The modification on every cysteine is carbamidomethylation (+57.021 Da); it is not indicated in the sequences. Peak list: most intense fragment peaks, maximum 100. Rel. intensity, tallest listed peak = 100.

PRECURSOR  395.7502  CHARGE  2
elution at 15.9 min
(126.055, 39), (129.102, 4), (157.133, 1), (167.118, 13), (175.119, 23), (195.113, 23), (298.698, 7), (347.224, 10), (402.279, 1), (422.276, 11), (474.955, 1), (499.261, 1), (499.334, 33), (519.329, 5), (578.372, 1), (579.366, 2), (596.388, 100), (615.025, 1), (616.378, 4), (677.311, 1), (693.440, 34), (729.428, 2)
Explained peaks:
* 167.118 = a2
* 175.119 = y1
* 195.113 = b2
* 298.698 = y5 2+
* 347.224 = y6 2+
* 402.279 = y3
* 422.276 = internal PPVK
* 499.334 = y4
* 519.329 = internal PPPVK
* 579.366 = y5-NH3
* 596.388 = y5
* 616.378 = b6
* 693.440 = y6
Sequence: PPPPVKR
P(correct): 99%
Could also be: none
Modified residues: none | Error: -0.3 ppm | Intensity explained: 84% | Backbone bonds with an ion: 5 of 6 | Order not shown by the fragments: V5-K6

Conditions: Sampled organism(s): Homo sapiens. Fragmentation | HCD.